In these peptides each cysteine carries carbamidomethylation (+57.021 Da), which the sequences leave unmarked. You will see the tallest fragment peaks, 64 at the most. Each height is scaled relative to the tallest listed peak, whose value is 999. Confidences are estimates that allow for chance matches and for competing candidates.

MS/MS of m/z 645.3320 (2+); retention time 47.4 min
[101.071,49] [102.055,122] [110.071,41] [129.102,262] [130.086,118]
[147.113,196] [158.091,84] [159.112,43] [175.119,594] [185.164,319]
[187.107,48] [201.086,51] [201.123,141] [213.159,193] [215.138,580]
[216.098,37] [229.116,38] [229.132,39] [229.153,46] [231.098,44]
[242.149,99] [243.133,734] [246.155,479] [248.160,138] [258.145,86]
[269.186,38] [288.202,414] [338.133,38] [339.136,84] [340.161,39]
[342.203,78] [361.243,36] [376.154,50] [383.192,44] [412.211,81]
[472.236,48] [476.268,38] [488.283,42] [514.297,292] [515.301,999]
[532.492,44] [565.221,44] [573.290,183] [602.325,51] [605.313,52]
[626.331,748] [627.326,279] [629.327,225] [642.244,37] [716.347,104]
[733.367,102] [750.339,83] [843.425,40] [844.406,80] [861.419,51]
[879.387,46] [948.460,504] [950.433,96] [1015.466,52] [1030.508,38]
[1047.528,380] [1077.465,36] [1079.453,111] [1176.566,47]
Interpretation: LQ[Deamidated]VSQQEDITK (prob. 0.99)
Mods: deamidation on Q2 | Formula: C54H92N14O22 | Calculated mass: 1288.6511 Da | Error: -1.3 ppm | Explained intensity: 37% | From protein: Inositol monophosphatase 1 (IMPA1, P29218) | Location: 146-156 | Residues the ladder does not order: none
Peak labels: {"147.113": "y_1", "248.160": "y_2", "361.243": "y_3", "476.268": "y_4", "605.313": "y_5", "733.367": "y_6", "861.419": "y_7", "948.460": "y_8", "1047.528": "y_9", "1176.566": "y_10", "243.133": "b_2", "342.203": "b_3", "129.102": "y_1-H2O", "130.086": "y_1-NH3", "716.347": "y_6-NH3", "843.425": "y_7-H2O", "844.406": "y_7-NH3", "1030.508": "y_9-NH3", "412.211": "b_4-NH3", "215.138": "a_2", "101.071": "immonium Q", "102.055": "immonium E"}

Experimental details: Species of origin: Homo sapiens. Cleavage enzyme: trypsin. Fragmented by HCD.